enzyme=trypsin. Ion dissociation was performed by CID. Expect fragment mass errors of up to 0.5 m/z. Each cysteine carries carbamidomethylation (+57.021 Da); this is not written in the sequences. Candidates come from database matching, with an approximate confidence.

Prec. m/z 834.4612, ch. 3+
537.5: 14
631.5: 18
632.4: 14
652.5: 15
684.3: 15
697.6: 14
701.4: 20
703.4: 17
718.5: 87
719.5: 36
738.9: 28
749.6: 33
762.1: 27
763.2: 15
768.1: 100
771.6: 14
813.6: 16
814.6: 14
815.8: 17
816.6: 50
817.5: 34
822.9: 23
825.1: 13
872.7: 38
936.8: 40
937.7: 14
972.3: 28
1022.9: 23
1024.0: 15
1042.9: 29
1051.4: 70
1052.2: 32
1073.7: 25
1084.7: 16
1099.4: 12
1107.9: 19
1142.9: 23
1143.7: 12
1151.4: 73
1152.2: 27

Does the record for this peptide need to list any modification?
No, none.

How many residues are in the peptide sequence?
Length: 24 residues.

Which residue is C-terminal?
That is arginine (R).

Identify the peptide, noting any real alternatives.
SISLGTAKINVNTENQISSAKAVR
Reliability: 0.99

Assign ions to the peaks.
y10 2+ = 537.5 | y6 = 631.5 | y12 2+ = 652.5 | y7-NH3 or y20 3+ = 701.4 | y7 = 718.5 | y7 13C = 719.5 | y21 3+ = 738.9 | y22 3+ = 768.1 | y8-H2O = 813.6 | y16 2+ = 872.7 | y17 2+ = 936.8 | y18 2+ = 972.3 | y19 2+ = 1022.9 | y20 2+ = 1051.4 | y10 = 1073.7 | b11 = 1084.7 | y21 2+ = 1107.9 | y22 2+ = 1151.4

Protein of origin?
Probable fructose-bisphosphate aldolase (fbaA, P13243), residues 222 to 245.